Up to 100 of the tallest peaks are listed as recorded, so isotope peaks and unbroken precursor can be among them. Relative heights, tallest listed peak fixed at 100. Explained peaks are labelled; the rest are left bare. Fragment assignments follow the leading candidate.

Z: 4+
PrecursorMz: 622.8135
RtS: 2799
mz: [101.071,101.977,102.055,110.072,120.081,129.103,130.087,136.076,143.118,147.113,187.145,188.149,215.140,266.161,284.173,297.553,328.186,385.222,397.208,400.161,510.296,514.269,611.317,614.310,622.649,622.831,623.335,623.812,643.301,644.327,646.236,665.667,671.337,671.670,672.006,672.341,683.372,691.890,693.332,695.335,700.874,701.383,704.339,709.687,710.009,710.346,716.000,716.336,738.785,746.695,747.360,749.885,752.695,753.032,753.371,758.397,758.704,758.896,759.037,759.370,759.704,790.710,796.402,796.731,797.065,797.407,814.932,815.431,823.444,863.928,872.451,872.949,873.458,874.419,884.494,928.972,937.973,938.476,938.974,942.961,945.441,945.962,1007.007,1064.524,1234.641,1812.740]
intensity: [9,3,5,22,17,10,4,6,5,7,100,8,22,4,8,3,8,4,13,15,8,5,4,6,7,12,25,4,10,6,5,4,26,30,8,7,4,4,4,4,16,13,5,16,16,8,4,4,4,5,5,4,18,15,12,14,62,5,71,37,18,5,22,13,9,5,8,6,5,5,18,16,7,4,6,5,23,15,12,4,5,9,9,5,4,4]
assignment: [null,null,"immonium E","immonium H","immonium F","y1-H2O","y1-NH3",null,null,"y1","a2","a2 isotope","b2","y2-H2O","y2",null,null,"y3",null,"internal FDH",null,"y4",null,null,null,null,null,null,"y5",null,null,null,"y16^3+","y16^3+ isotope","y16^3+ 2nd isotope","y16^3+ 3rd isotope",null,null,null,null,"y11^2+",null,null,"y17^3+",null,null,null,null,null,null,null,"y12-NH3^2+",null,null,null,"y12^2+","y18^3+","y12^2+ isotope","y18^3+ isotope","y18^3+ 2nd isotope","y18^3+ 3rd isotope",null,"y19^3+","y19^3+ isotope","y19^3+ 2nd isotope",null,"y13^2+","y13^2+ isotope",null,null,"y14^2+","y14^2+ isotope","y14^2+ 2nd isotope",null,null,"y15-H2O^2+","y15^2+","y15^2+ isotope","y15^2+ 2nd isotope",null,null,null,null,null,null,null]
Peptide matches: {"TLFDHMDLDLLREFVEETHK": 0.99}
Bonds covered: 14 of 19
Protein match: (5-formylfuran-3-yl)methyl phosphate synthase (mfnB, Q6LZC1)
Location: 159-178
Protein's organism: Methanococcus maripaludis
Observed mass: 2487.225 Da
Stretches of unproven order: L10-V15

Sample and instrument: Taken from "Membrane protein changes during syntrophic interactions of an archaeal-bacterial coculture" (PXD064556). The study covers Nitratidesulfovibrio vulgaris str. Hildenborough and Methanococcus maripaludis S2. Experimental condition: treatment: monoculture; material: whole cells; medium: CCMA medium, anaerobic, 37 °C; time: stationary phase. Digestion enzyme: trypsin. The measurements used Orbitrap Exploris 480 as the mass spectrometer and HCD for fragmentation.